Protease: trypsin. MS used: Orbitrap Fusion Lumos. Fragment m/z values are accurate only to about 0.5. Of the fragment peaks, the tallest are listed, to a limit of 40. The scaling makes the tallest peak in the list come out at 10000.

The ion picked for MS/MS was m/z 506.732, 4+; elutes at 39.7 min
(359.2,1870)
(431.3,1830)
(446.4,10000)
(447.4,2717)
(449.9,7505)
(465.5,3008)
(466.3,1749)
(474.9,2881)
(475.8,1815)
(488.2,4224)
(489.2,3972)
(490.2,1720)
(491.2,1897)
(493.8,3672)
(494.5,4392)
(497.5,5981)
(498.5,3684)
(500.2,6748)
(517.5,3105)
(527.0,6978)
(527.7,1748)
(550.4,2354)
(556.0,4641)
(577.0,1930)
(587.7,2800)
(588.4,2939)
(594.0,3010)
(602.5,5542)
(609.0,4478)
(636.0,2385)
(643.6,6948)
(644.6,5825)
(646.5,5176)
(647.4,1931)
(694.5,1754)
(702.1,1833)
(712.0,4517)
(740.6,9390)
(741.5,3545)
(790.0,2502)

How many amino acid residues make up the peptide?
17 amino acid residues.

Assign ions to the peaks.
359.2,y3
446.4,y4
602.5,y6
517.5,y13 3+
646.5,b10 2+
712.0,b11 2+
740.6,b12 2+
790.0,b13 2+
431.3,b7 2+ or b10 3+
447.4,y4 isotope

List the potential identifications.
TC[Carbamidomethyl]RGDRDDEWMGVSLAR (0.99)

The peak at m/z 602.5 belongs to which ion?
The peak at m/z 602.5 is assigned to y6, which represents the last 6 residues (GVSLAR), charge 1+.

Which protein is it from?
Integrin subunit alpha 9 (Itga9, D3ZN51), residues 236 to 252.